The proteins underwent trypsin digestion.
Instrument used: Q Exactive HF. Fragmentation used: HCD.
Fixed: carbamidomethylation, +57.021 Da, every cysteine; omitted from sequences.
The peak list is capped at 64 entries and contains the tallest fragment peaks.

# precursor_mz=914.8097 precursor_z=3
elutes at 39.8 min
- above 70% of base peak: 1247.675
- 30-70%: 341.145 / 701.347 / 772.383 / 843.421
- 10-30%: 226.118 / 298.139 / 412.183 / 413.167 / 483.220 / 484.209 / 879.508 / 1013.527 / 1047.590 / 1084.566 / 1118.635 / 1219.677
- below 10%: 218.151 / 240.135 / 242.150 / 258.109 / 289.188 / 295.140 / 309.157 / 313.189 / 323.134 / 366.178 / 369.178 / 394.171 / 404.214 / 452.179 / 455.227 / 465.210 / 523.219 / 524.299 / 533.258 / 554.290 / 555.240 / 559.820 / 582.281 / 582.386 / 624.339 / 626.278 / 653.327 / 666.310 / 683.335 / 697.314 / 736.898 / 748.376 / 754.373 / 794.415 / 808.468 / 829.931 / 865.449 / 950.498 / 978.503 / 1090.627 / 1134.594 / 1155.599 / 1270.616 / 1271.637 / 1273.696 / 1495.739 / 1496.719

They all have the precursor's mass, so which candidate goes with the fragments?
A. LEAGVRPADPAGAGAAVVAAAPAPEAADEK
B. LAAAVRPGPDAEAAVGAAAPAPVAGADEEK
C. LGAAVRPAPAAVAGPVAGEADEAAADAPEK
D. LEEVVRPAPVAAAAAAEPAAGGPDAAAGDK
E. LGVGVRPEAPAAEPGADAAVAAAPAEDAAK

Which one? E, LGVGVRPEAPAAEPGADAAVAAAPAEDAAK. How many b and y ions does each candidate match? 2 for A, 0 for B, 4 for C, 1 for D and 26 for E.

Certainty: confident
Identified fragments:
mz,ion
218.151,y2
289.188,y3
404.214,y4
533.258,y5
701.347,y7
772.383,y8
843.421,y9
1013.527,y11
1084.566,y12
1155.599,y13
1270.616,y14
1495.739,y17
748.376,y17++
808.468,b8
879.508,b9
1047.590,b11
524.299,b11++
1118.635,b12
559.820,b12++
1247.675,b13
624.339,b13++
736.898,b16++
794.415,b17++
829.931,b18++
865.449,b19++
950.498,b21++
683.335,y7-H2O
754.373,y8-H2O
1219.677,a13
226.118,internal-PGA
240.135,internal-APA
242.150,internal-AAV
258.109,internal-ADA
298.139,internal-PEA
313.189,internal-GVGV
341.145,internal-PGAD
369.178,internal-EAPA
412.183,internal-PGADA
413.167,internal-PAED
483.220,internal-PGADAA
555.240,internal-PAEDAA